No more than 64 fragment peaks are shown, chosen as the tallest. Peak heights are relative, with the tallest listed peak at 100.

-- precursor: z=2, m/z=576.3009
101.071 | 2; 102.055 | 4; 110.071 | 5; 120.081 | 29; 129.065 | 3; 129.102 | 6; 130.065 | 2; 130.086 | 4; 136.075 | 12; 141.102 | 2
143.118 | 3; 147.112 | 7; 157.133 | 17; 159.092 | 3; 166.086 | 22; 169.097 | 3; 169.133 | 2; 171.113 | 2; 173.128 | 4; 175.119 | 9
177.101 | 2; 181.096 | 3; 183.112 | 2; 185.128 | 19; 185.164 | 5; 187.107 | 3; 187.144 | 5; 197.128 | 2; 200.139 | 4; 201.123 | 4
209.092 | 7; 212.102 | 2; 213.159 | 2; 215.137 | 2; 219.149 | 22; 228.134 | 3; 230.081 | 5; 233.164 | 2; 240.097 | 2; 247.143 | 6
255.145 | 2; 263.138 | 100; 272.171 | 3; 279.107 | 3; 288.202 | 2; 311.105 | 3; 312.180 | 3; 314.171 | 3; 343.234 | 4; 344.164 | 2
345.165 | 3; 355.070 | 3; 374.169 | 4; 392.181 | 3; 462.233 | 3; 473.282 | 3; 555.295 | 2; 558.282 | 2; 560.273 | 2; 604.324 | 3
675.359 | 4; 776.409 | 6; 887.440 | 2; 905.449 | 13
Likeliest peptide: FVETAMNLAR
Confidence: 0.99
Next best: none
PTMs: none; Theoretical neutral mass: 1150.5805 Da; Share of listed intensity explained: 24%; Backbone bonds with an ion: 6 of 9; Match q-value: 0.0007; Order not shown by the fragments: F1-V2, N7-A9
Labelled peaks: 120.081: immonium F; 219.149: a2; 905.449: y8; 175.119: y1; 247.143: b2; 776.409: y7; 102.055: immonium E; 675.359: y6; 604.324: y5; 473.282: y4; 887.440: y8-H2O

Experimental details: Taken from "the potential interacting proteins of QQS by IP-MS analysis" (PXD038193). The biological material was derived from Arabidopsis thaliana. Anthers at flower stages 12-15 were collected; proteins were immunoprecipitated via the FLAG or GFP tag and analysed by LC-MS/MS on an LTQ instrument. Sample details: material: anthers; time: flower stage 12-15; genotype: QQS overexpression (35S:QQS-GFP); extract: anti-GFP immunoprecipitation. Digestion: trypsin. Instrument: LTQ (fragmentation by HCD).